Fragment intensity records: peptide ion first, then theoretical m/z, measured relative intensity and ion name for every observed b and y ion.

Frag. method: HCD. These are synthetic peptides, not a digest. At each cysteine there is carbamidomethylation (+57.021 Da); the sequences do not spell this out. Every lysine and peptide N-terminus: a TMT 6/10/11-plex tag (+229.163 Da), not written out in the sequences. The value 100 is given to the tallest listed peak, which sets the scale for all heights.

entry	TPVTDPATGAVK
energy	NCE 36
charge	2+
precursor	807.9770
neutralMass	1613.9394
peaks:
    331.218=62% (b1)
    376.276=29% (y1)
    436.774=4% (y7^2)
    475.344=12% (y2)
    527.339=9% (b3)
    546.381=6% (y3)
    603.403=15% (y4)
    628.387=7% (b4)
    642.872=7% (y11^2)
    704.450=13% (y5)
    743.414=69% (b5)
    775.488=4% (y6)
    872.540=100% (y7)
    911.504=3% (b7)
    987.567=10% (y8)
    1012.551=2% (b8)
    1069.573=2% (b9)
    1088.615=10% (y9)
    1140.610=5% (b10)
    1187.683=2% (y10)
    1239.678=4% (b11)
    1284.736=32% (y11)

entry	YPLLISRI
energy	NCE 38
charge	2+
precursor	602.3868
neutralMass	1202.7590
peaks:
    132.102=2% (y1)
    288.203=3% (y2)
    375.235=8% (y3)
    393.234=95% (b1)
    406.274=2% (y7^2)
    488.319=8% (y4)
    490.286=5% (b2)
    536.839=29% (b7^2)
    601.403=11% (y5)
    603.370=44% (b3)
    714.487=6% (y6)
    716.454=65% (b4)
    811.540=100% (y7)
    829.539=18% (b5)
    916.570=9% (b6)

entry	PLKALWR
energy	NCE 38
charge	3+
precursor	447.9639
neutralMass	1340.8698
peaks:
    175.119=76% (y1)
    327.223=2% (b1)
    361.198=9% (y2)
    399.286=48% (b3^2)
    434.805=100% (b4^2)
    440.307=8% (b2)
    451.792=9% (y5^2)
    474.282=6% (y3)
    491.347=84% (b5^2)
    508.334=7% (y6^2)
    545.319=12% (y4)
    584.386=23% (b6^2)
    797.565=2% (b3)
    868.602=1% (b4)
    902.577=1% (y5)

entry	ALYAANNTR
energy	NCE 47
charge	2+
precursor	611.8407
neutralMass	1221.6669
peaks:
    175.119=68% (y1)
    276.167=17% (y2)
    301.207=100% (b1)
    390.210=12% (y3)
    414.291=91% (b2)
    504.252=7% (y4)
    575.290=9% (y5)
    577.355=91% (b3)
    646.327=12% (y6)
    648.392=67% (b4)
    719.429=23% (b5)
    809.390=10% (y7)
    833.472=11% (b6)
    922.474=7% (y8)

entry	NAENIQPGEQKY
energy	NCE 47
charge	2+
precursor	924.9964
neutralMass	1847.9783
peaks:
    344.213=78% (b1)
    415.250=44% (b2)
    539.339=15% (y2)
    544.293=80% (b3)
    658.336=100% (b4)
    667.398=7% (y3)
    771.420=14% (b5)
    796.440=4% (y4)
    853.462=4% (y5)
    899.478=6% (b6)
    950.514=10% (y6)

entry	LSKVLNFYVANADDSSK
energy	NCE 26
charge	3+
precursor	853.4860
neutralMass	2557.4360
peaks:
    343.254=5% (b1)
    376.276=9% (y1)
    394.276=3% (b3^2)
    463.308=10% (y2)
    500.352=15% (b5^2)
    550.340=24% (y3)
    557.373=16% (b6^2)
    568.293=3% (y9^2)
    630.908=33% (b7^2)
    665.367=20% (y4)
    712.439=70% (b8^2)
    761.974=100% (b9^2)
    780.394=36% (y5)
    797.492=71% (b10^2)
    851.431=21% (y6)
    854.514=67% (b11^2)
    890.032=45% (b12^2)
    947.546=14% (b13^2)
    965.474=28% (y7)
    1005.059=22% (b14^2)
    1036.511=32% (y8)
    1108.602=4% (y16^2)
    1135.579=10% (y9)
    1298.643=6% (y10)

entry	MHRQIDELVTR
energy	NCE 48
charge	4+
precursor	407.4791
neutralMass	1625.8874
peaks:
    175.119=100% (y1)
    218.795=4% (b3^3)
    249.638=7% (b2^2)
    261.481=4% (b4^3)
    276.167=90% (y2)
    327.689=74% (b3^2)
    337.518=2% (b6^3)
    361.211=34% (b1)
    375.235=75% (y3)
    391.718=29% (b4^2)
    448.260=8% (b5^2)
    488.319=9% (y4)
    498.270=15% (b2)
    505.774=42% (b6^2)
    570.295=1% (b7^2)
    617.362=1% (y5)
    654.371=3% (b3)
    782.429=3% (b4)
    1010.540=1% (b6)

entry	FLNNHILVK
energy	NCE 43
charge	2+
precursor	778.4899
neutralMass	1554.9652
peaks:
    376.276=60% (y1)
    377.239=100% (b1)
    428.237=11% (b5^2)
    475.344=32% (y2)
    490.323=21% (b2)
    588.428=54% (y3)
    604.366=36% (b3)
    701.512=24% (y4)
    718.409=60% (b4)
    855.467=61% (b5)
    968.552=19% (b6)
    1081.636=12% (b7)

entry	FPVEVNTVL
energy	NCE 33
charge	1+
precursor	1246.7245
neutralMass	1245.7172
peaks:
    231.170=1% (y2)
    377.239=100% (b1)
    474.291=14% (b2)
    573.360=34% (b3)
    702.402=97% (b4)
    801.471=43% (b5)
    870.493=9% (y8)
    915.514=36% (b6)
    1016.561=34% (b7)
    1115.630=22% (b8)

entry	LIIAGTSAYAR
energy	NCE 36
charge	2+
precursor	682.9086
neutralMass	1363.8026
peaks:
    175.119=45% (y1)
    246.156=2% (y2)
    343.254=100% (b1)
    409.219=4% (y3)
    456.338=67% (b2)
    480.257=4% (y4)
    567.289=6% (y5)
    569.422=37% (b3)
    640.460=24% (b4)
    668.336=2% (y6)
    697.481=12% (b5)
    725.358=22% (y7)
    796.395=48% (y8)
    798.529=10% (b6)
    885.561=17% (b7)
    909.479=64% (y9)
    956.598=22% (b8)
    1022.563=80% (y10)
    1119.661=10% (b9)
    1190.698=12% (b10)

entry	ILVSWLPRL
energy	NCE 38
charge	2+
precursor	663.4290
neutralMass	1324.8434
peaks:
    132.102=6% (y1)
    343.254=99% (b1)
    385.256=35% (y3)
    456.338=63% (b2)
    498.340=13% (y4)
    555.407=45% (b3)
    597.882=31% (b8^2)
    642.439=68% (b4)
    684.419=13% (y5)
    771.451=42% (y6)
    828.518=49% (b5)
    870.520=62% (y7)
    941.602=45% (b6)
    983.604=100% (y8)